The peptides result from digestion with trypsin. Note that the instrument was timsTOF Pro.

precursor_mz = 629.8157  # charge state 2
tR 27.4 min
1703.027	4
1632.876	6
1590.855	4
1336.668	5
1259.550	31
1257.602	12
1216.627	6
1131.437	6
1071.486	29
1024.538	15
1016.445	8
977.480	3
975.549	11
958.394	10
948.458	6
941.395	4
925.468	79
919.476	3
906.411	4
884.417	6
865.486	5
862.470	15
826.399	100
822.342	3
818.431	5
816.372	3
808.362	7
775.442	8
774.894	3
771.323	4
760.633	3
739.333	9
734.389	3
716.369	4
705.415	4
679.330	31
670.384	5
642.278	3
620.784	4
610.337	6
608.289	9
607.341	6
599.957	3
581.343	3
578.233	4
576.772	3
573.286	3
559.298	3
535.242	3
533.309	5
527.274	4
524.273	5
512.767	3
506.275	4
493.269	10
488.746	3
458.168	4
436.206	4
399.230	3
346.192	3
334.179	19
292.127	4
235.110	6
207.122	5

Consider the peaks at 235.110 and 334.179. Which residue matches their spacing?
The gap is 99.069, which matches valine (V), residue mass 99.068.

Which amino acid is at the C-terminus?
Residue: lysine (K).

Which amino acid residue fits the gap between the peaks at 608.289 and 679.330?
Between the peaks lies a gap of 71.041, matching alanine (A), for which the residue mass is 71.037.

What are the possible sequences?
SFVVFADSATSK, 90%

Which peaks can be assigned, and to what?
493.269 -> y5, 608.289 -> y6, 679.330 -> y7, 826.399 -> y8, 925.468 -> y9, 1024.538 -> y10, 512.767 -> y10(2+), 235.110 -> b2, 334.179 -> b3